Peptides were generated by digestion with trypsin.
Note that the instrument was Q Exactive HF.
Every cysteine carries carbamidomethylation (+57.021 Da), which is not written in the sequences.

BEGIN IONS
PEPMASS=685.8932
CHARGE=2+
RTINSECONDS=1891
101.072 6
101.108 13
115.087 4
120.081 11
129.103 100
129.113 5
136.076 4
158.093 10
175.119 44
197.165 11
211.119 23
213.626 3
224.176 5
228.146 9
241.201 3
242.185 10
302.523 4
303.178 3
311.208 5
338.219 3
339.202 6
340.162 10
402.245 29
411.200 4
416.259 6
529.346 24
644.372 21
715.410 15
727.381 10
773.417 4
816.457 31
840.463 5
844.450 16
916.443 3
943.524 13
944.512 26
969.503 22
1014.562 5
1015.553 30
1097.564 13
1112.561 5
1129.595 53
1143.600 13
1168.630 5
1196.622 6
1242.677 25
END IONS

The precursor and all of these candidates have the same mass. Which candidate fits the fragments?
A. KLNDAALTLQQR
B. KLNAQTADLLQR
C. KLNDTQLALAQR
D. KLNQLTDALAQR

B: KLNAQTADLLQR. In terms of matched b and y ions, the counts are 6 for A, 12 for B, 6 for C and 6 for D.

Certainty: confident, 99%
Peak identities: y1+ at 175.12 | y2+ at 303.18 | y3+ at 416.26 | y4+ at 529.35 | y5+ at 644.37 | y6+ at 715.41 | y7+ at 816.46 | y8+ at 944.51 | y9+ at 1015.55 | y10+ at 1129.60 | y11+ at 1242.68 | b2+ at 242.19 | y1-NH3+ at 158.09 | y10-NH3+ at 1112.56 | b2-H2O+ at 224.18 | b3-H2O+ at 338.22 | b3-NH3+ at 339.20 | a1+ at 101.11 | immonium Q at 101.07 | immonium R at 129.11
Likely interfering peptide: AREAVAELEAGVR, 2+, precursor 685.87. Ions: b2+ at 228.15 | y4+ at 402.25 | y7+ at 773.42 | b8+ at 840.46 | y8+ at 844.45 | y9+ at 943.52 | b9+ at 969.50 | y10+ at 1014.56 | b11+ at 1097.56 | y11+ at 1143.60 | b12+ at 1196.62